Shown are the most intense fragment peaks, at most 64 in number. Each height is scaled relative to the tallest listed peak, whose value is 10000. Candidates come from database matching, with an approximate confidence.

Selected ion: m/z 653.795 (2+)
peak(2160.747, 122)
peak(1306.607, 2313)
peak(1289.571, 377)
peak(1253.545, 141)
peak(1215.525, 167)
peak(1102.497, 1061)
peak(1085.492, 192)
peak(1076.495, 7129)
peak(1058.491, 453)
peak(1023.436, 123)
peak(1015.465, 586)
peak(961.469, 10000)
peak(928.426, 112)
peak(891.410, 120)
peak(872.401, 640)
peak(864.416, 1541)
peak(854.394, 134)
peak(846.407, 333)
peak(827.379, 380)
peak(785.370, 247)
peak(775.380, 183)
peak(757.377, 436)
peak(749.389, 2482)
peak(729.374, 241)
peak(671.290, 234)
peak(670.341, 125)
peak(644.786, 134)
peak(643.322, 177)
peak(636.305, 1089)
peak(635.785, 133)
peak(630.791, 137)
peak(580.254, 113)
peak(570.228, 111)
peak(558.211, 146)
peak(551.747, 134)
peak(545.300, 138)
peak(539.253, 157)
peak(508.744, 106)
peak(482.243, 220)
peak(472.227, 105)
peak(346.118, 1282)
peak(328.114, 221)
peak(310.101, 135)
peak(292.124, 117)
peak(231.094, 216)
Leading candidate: TEDPDLRTSSW
Certainty: very strong, 99%
Modified residues: none; Share of listed intensity explained: 81%; Backbone bonds with an ion: 9 of 10; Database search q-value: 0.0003; Source protein: Lysine-specific demethylase 7A (KDM7A, Q6ZMT4); Residues whose order the peaks leave open: T1-E2
Identified fragments: 961.469 = y8, 1076.495 = y9, 749.389 = y6, 864.416 = y7, 346.118 = b3, 636.305 = y5, 1102.497 = b10, 1015.465 = b9, 1058.491 = y9-H2O, 827.379 = b7, 846.407 = y7-H2O, 671.290 = b6, 328.114 = b3-H2O, 231.094 = b2, 1085.492 = b10-NH3, 558.211 = b5, 644.786 = p-H2O++, 551.747 = b10++, 670.341 = PDLRTS internal, 292.124 = y2, 928.426 = b8, 472.227 = y8-H2O++

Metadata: Sample origin: Homo sapiens. Recorded for this sample: material: pleural effusion cells; clinical group: epithelioid malignant pleural mesothelioma; extract: HLA class I peptides (W6/32 immunoprecipitation). No protease digestion was performed before the peptides were measured. Instrument: Bruker Daltonics timsTOF series.